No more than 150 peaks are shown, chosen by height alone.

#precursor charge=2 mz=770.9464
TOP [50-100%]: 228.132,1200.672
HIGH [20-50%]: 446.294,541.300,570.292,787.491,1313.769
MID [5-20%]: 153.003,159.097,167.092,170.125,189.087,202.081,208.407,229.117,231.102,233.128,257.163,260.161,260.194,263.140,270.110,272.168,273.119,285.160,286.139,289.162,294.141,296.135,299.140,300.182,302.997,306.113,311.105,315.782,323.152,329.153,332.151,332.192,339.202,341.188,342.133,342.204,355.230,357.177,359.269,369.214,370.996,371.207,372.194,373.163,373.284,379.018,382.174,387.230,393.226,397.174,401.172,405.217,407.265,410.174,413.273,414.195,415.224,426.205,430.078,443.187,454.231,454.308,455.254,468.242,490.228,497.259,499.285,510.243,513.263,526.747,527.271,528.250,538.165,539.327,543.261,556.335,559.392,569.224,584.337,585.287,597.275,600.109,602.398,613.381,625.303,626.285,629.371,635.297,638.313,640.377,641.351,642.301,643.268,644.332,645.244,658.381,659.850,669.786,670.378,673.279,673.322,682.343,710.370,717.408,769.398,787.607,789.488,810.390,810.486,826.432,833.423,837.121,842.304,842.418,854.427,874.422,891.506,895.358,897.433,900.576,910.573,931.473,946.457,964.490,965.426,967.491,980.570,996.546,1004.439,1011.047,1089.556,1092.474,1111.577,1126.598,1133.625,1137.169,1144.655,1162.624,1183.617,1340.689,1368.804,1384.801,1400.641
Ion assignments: y2 260.194, y3 359.269, y4 446.294, y5 559.392, y7 787.491, y8 900.576, y11 1200.672, y12 1313.769, y13 1384.801, b3 228.132, b6 513.263, b10-H2O 964.490, internal-IGD 286.139, internal-ILD 342.204, internal-QIL 355.230, internal-DQI 357.177, internal-LSVI 413.273, internal-IGDQ 414.195
Best candidate: GVAIGDQILDLSVIK, 99%
Modifications: none | Elemental formula: C69H121N17O22 | Monoisotopic mass: 1539.8872 Da | Precursor error: -5.8 ppm | Intensity explained: 24% | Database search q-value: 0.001 | Protein's organism: Rattus norvegicus | Neutral mass: 1539.878 Da | Peptide ends: one end was not made by the enzyme | Stretches of unproven order: G1-V2, G5-D6, L9-D10, I14-K15

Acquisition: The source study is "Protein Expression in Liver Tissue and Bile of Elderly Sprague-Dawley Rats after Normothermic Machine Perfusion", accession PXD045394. The sample was sourced from Rattus norvegicus. The sample: strain: Sprague-Dawley; material: liver tissue. Cleavage enzyme: trypsin. The data come from impact II.